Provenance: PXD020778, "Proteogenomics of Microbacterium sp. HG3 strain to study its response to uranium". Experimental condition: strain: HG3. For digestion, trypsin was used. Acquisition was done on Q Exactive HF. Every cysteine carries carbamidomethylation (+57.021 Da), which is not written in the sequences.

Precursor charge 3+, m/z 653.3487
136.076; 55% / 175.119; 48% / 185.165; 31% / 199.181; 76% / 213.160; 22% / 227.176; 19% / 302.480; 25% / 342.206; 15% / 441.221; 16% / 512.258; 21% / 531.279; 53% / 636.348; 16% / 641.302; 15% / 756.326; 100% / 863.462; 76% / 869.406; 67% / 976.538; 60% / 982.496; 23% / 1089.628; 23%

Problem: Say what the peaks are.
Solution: 175.119 y(1); 441.221 y(3); 512.258 y(4); 641.302 y(5); 756.326 y(6); 869.406 y(7); 982.496 y(8); 227.176 b(2); 863.462 b(7); 1089.628 b(9); 199.181 a(2); 136.076 immonium Y

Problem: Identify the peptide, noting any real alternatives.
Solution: LLTRYDTIIIDEAHER [firm]

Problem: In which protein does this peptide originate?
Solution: ATP-dependent RNA helicase HrpA (hrpA, A0ACD4B3C7, Microbacterium maritypicum), residues 119 to 134.

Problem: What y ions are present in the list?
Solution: y1, y3, y4, y5, y6, y7 and y8.